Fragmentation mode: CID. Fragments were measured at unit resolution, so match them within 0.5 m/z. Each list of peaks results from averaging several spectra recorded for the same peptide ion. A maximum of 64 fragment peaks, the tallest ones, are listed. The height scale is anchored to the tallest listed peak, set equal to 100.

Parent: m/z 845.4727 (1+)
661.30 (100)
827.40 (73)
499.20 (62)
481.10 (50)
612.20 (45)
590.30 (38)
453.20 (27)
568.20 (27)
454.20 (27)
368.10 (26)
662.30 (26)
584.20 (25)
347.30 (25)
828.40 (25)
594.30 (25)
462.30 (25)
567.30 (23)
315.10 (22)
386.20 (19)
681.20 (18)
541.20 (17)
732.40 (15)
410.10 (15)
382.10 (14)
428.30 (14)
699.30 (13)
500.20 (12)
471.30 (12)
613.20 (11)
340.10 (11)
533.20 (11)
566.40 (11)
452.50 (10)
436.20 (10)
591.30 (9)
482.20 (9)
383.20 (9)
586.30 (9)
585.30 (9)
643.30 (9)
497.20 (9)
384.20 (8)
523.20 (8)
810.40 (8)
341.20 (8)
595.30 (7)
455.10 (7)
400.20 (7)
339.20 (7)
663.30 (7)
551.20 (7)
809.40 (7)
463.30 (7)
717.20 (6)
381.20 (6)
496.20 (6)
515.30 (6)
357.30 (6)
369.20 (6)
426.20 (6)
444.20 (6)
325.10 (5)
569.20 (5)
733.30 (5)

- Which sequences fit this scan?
  IAAGADISK - 99%

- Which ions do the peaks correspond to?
  - 347.30: y3 +ISK
- 462.30: y4 +D
- 533.20: y5 +A
- 590.30: y6 +G
- 661.30: y7 +A
- 732.40: y8 +A
- 499.20: b6
- 612.20: b7 +I
- 699.30: b8 +S
- 643.30: y7-H2O
- 481.10: b6-H2O
- 594.30: b7-H2O
- 827.40: parent-H2O
- 463.30: y4 isotope
- 482.20: b6-H2O isotope
- 500.20: b6 isotope
- 591.30: y6 isotope
- 595.30: b7-H2O isotope
- 613.20: b7 isotope
- 662.30: y7 isotope
- 733.30: y8 isotope

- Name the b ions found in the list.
  b6, b7 and b8.